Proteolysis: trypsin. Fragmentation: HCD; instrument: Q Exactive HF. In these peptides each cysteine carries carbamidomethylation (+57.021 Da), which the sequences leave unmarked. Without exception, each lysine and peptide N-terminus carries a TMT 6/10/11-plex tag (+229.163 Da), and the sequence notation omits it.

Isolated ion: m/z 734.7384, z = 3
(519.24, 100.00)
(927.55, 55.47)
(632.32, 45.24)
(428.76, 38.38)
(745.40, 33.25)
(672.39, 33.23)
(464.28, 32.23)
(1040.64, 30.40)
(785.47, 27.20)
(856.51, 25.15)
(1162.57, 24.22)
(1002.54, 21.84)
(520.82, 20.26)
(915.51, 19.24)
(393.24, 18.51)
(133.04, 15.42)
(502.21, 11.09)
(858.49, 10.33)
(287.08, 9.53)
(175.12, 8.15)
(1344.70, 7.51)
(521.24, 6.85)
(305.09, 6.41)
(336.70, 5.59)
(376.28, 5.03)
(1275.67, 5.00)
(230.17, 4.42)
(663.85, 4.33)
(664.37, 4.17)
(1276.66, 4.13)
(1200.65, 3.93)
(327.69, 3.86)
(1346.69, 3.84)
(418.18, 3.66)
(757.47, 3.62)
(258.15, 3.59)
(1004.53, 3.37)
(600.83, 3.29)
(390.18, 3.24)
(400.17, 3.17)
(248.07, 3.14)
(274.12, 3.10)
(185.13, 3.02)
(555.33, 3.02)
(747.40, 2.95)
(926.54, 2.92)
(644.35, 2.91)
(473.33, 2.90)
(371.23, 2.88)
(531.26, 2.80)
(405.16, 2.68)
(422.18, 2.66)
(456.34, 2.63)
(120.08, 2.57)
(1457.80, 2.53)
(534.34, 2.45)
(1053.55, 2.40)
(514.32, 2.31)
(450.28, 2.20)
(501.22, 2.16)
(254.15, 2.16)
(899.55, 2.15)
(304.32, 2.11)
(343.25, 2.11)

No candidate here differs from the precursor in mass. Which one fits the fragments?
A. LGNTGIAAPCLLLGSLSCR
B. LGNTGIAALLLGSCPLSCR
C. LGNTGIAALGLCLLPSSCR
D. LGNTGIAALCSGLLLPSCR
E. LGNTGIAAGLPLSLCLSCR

D, which is LGNTGIAALCSGLLLPSCR.

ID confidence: 99%
Annotation: y4 519.24, b8 927.55, y5 632.32, y6 745.40, b5 672.39, b9 1040.64, b6 785.47, b7 856.51, y10 1162.57, y9 1002.54, y8 915.51, imm(C(cam)) 133.04, y4-NH3 502.21, y7 858.49, internal CSG-H2O 287.08, y1 175.12, internal CSG 305.09, cleaved tag 230.17, b10 1200.65, y12 1346.69, internal LCSG 418.18, a6 757.47, internal SGL 258.15, internal CS 248.07, internal LC 274.12, internal IA 185.13, internal SGLL 371.23, y3-NH3 405.16, y3 422.18, b13 1457.80, b3 514.32, y4-H2O 501.22, a8 899.55, b1 343.25